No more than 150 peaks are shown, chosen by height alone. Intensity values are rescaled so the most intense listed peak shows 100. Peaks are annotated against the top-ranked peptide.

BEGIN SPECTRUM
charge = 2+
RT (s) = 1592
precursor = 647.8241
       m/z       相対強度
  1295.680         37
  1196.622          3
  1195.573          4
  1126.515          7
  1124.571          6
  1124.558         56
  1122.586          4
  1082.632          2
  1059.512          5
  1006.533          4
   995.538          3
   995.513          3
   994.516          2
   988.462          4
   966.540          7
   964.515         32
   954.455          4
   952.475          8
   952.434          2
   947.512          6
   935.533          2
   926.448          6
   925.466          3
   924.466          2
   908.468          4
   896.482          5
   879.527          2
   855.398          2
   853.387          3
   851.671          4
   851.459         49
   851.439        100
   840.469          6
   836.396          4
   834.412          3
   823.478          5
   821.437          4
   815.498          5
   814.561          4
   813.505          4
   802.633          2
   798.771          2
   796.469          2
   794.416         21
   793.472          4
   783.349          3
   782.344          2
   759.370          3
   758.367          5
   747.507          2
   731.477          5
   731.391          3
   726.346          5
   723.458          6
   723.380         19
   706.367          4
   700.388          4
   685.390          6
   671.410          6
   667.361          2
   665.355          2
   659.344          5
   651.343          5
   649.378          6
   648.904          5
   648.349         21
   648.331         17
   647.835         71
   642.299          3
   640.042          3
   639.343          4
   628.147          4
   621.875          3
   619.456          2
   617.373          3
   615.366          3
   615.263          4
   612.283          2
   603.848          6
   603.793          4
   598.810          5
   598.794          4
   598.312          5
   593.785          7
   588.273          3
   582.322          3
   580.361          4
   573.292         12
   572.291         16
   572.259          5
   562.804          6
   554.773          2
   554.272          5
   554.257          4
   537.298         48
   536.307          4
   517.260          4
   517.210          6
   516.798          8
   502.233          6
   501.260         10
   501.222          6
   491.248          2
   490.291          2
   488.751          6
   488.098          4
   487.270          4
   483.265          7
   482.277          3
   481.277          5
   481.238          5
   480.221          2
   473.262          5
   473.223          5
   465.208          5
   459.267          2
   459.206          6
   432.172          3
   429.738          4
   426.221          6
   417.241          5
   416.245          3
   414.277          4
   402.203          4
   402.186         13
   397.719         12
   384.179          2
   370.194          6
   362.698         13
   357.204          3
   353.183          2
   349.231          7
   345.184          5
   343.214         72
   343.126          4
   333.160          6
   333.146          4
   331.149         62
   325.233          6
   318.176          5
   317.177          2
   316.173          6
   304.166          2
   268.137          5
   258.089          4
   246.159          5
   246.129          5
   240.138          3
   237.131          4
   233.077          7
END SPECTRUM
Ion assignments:
246.159: y2
343.214: y3
537.298: y4
723.380: y5
794.416: y6
397.719: y6++
851.439: y7
426.221: y7++
964.515: y8
1124.558: y9
1195.573: y10
598.312: y10++
331.149: b3
501.260: b5
572.291: b6
758.367: b7
952.475: b8
834.412: y7-NH3
947.512: y8-NH3
554.257: y9-NH3++
554.272: b6-H2O
473.262: a5
924.466: a8
647.835: parent++
402.186: int(AC(cam)IG)
573.292: b6 13C
598.810: y10++ 13C
648.331: parent++ 13C
759.370: b7 13C
First choice: VAC(cam)IGAWH(cam)PAR
Certainty: 90%
Molecular formula: C57H87N19O14S; Monoisotopic mass: 1293.6401 Da; Precursor error: -4.9 ppm; Share of listed intensity explained: 51%; Backbone bonds with an ion: 9 of 10; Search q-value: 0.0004

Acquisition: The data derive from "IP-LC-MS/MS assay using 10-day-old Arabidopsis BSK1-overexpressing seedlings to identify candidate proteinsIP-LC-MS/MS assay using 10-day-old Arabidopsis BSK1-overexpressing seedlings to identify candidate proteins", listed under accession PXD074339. The sample was prepared from Arabidopsis thaliana. Recorded for this sample: material: seedlings; time: 10 days; extract: anti-GFP immunoprecipitation. enzyme=trypsin. Fragmentation was carried out by CID, with timsTOF Pro as the instrument.